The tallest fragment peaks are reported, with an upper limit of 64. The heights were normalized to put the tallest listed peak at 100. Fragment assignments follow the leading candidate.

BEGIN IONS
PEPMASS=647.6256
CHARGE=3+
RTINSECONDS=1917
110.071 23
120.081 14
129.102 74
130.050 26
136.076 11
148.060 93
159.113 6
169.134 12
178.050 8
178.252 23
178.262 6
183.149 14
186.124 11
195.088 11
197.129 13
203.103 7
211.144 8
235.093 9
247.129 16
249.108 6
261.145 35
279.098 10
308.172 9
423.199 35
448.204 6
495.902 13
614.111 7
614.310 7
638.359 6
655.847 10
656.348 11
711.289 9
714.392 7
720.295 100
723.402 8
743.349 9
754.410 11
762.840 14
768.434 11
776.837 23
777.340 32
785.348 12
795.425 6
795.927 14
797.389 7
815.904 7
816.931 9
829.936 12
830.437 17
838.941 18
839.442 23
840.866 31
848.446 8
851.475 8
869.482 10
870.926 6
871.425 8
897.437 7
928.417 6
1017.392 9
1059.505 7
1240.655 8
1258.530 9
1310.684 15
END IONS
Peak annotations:
y1: 148.060
y2: 261.145
b2: 195.088
b3: 308.172
b4: 423.199
b9: 928.417
b14++: 720.295
b15++: 776.837
b16++: 840.866
y1-H2O: 130.050
b14-H2O++: 711.289
Imm-H: 110.071
Imm-Y: 136.076
b15++ isotope: 777.340
Top hit: HGIDPTGSYHGDSDLQLE - 90%
Modifications: none | Chemical formula: C82H121N23O32 | Error: +0.1 ppm | Bond coverage: 8 of 17

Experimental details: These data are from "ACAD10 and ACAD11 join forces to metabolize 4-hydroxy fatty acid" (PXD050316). The sample originates from Homo sapiens. The sample: material: cell lysate affinity pull-down; extract: anti-HA pull-down. Digestion: Glu-C. Mass spectrometer: Orbitrap Fusion Lumos. Fragmentation method: HCD.